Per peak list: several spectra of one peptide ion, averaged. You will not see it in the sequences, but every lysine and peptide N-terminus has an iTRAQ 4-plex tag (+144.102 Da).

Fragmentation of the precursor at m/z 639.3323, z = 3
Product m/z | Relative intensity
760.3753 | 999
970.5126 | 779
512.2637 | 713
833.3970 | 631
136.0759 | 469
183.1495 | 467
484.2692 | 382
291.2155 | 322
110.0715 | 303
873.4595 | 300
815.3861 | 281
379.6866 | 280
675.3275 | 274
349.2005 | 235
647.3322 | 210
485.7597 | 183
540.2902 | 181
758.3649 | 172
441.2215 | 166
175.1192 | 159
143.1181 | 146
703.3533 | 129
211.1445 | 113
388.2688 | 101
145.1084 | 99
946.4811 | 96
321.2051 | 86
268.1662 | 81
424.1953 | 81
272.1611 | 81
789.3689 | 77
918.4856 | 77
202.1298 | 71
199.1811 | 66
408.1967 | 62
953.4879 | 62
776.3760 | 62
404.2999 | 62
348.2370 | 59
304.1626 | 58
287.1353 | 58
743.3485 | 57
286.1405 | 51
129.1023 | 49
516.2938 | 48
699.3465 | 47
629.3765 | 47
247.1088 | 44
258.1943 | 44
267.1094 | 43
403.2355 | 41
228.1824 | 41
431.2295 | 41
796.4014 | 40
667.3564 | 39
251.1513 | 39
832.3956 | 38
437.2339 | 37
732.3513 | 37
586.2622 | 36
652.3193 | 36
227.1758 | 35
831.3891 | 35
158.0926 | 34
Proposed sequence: GFYYTGIPIGYVHER, probability 99%
Theoretical neutral mass: 1914.9750 Da
Intensity explained: 82%
Residues the ladder does not order: none
Peaks accounted for:
- 175.1192: y1+ +R
- 304.1626: y2+ +E
- 441.2215: y3+ +H
- 540.2902: y4+ +V
- 703.3533: y5+ +Y
- 760.3753: y6+ +G
- 873.4595: y7+ +I
- 437.2339: y7++
- 970.5126: y8+ +P
- 485.7597: y8++
- 202.1298: b1+ +G
- 349.2005: b2+ +F
- 512.2637: b3+ +Y
- 675.3275: b4+ +Y
- 776.3760: b5+ +T
- 833.3970: b6+ +G
- 946.4811: b7+ +I
- 158.0926: y1-NH3+
- 287.1353: y2-NH3+
- 424.1953: y3-NH3+
- 743.3485: y6-NH3+
- 953.4879: y8-NH3+
- 758.3649: b5-H2O+
- 815.3861: b6-H2O+
- 321.2051: a2+
- 484.2692: a3+
- 647.3322: a4+
- 918.4856: a7+
- 183.1495: int IP-CO
- 211.1445: int IP
- 267.1094: int HE
- 268.1662: int GIP
- 272.1611: int TGI
- 431.2295: int PIGY
- 667.3564: int PIGYVH
- 110.0715: imm. H
- 136.0759: imm. Y
- 145.1084: tag ion

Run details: organism=Plasmodium falciparum. Acquired with HCD fragmentation.